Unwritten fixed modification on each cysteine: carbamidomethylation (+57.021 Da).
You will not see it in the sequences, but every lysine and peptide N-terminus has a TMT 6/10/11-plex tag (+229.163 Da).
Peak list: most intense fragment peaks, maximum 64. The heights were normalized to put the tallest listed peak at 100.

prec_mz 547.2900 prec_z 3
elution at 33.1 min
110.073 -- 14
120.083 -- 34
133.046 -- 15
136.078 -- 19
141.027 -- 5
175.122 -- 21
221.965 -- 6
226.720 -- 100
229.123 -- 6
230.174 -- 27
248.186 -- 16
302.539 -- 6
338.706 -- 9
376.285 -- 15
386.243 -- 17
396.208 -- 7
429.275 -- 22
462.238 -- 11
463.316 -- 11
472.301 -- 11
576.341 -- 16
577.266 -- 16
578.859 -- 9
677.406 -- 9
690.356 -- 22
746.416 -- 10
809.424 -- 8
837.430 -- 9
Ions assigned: immonium F at 120.083 | immonium C(cam) at 133.046 | y1 at 175.122 | tag ion at 230.174 | b3 at 429.275 | y4 at 462.238 | b4 at 576.341 | y5 at 577.266 | b5 at 677.406 | y6 at 690.356 | a6 at 809.424 | b6 at 837.430
Best match: AGAFTCLLDETGR (confidence 0.99)
Chemical formula: C67[13C]4H115N18[15N]O23S | Calculated mass: 1638.8238 Da | Precursor mass error: +14.8 ppm | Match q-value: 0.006 | Precursor neutral mass: 1638.848 Da | Order not fixed by the main ion series: A1-A3, E10-G12

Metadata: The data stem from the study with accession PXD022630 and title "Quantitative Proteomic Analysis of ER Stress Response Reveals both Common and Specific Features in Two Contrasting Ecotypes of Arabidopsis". The sample derives from Arabidopsis thaliana. Digest: trypsin. Fragmentation was carried out by HCD, with Q Exactive as the instrument.